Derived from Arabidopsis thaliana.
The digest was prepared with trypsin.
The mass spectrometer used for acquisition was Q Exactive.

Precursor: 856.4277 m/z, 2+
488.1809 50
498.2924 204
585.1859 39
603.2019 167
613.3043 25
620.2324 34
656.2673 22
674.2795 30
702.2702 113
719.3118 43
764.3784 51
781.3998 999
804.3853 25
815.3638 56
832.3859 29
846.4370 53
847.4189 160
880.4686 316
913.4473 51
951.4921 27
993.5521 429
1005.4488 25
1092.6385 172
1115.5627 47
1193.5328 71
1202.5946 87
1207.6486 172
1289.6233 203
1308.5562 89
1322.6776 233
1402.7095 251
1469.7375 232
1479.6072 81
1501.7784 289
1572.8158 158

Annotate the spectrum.
613.3043 -> y_5 | 781.3998 -> y_7 +PA | 880.4686 -> y_8 +V | 993.5521 -> y_9 +L | 1207.6486 -> y_11 +DV | 1322.6776 -> y_12 +D | 1469.7375 -> y_13 +F | 620.2324 -> b_5 | 832.3859 -> b_7 +VL | 764.3784 -> y_7-17 | 488.1809 -> b_4-17 | 603.2019 -> b_5-17 | 702.2702 -> b_6-17 | 815.3638 -> b_7-17 | 913.4473 -> b_8-18 | 847.4189 -> prec-18^2+

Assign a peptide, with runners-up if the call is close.
QNFDDVLVPADHVSR, 0.99